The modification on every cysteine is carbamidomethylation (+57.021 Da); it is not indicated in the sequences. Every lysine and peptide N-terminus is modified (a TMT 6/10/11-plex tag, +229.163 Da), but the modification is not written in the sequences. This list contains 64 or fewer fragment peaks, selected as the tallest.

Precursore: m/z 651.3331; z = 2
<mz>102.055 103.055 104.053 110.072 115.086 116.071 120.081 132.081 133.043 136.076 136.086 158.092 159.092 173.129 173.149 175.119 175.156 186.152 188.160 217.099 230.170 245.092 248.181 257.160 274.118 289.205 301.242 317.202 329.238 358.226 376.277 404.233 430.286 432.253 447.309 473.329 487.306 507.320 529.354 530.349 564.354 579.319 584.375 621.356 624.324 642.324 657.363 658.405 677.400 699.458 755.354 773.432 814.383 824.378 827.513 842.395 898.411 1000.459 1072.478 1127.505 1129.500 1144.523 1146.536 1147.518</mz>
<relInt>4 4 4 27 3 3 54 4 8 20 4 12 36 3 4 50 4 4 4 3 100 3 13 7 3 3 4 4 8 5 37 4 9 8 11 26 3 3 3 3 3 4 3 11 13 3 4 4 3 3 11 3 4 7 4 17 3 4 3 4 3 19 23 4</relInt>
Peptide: SSYGMSWVR - confident
PTMs: only the fixed ones
Monoisotopic mass: 1300.6437 Da
Mass error: +6.1 ppm
Share of listed intensity explained: 44%
Backbone bonds with an ion: 6 of 8
Precursor neutral mass: 1300.652 Da
Specificity: one end was not made by the enzyme
Order not shown by the fragments: Y3-G4, W7-V8
Peaks accounted for: 104.05 = Imm-M; 136.08 = Imm-Y; 158.09 = y1-17; 159.09 = Imm-W; 175.12 = y1; 230.17 = intact tag; 257.16 = y2-17; 289.21 = a1; 317.20 = b1; 404.23 = b2; 624.32 = b4; 642.32 = parent-18^2+; 755.35 = b5; 824.38 = b6-18; 842.40 = b6; 898.41 = y7

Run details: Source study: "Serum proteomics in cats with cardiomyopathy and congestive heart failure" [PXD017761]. The sample material stems from Felis catus. The study looks for serum protein biomarkers of feline primary cardiomyopathy with congestive heart failure. Serum from cats with cardiomyopathy and congestive heart failure, cats with asymptomatic cardiomyopathy and healthy cats was compared by TMT-based quantitative proteomics. Each run is a TMT sixplex pool of five samples plus a pooled internal standard. The protease used was trypsin. Instrument | Q Exactive.